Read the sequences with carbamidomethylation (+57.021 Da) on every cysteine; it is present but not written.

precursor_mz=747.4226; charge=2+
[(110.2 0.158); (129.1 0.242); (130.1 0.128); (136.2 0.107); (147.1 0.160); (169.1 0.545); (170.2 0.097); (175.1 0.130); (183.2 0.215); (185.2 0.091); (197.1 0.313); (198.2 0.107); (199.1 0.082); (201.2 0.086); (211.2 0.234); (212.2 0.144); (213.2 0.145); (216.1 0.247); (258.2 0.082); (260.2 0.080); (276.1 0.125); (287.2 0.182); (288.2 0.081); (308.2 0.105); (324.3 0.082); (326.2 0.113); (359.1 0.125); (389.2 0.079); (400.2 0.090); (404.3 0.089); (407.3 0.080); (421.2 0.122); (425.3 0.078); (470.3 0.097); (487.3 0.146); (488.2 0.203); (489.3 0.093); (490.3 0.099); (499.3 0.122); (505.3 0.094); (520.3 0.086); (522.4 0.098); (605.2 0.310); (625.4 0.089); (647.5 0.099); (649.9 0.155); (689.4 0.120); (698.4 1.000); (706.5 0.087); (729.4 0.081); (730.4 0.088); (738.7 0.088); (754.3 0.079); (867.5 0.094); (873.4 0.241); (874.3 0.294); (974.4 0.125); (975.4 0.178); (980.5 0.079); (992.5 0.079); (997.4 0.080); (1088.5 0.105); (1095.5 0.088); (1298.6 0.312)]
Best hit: VPPLLTPAWDKEK
Confidence in the match: 99%
Mods: none; Chemical formula: C71H112N16O19; Theoretical neutral mass: 1492.8290 Da; Precursor mass error: +1.1 ppm; Explained intensity: 34%; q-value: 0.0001
Fragment matches: 129.1 y1-H2O; 147.1 y1; 169.1 a2; 197.1 b2; 276.1 y2 or b3-H2O; 389.2 b4-H2O; 404.3 y3; 407.3 b4; 520.3 b5; 698.4 y12++; 873.4 y7; 974.4 y8; 975.4 b9

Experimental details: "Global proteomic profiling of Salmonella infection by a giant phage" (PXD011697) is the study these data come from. Biological source: Salmonella phage SPN3US. The sample: material: cells; medium: M9CA medium with glucose. Protease for the digest: trypsin. Run on Orbitrap Fusion Lumos. Fragment m/z values are accurate only to about 0.5.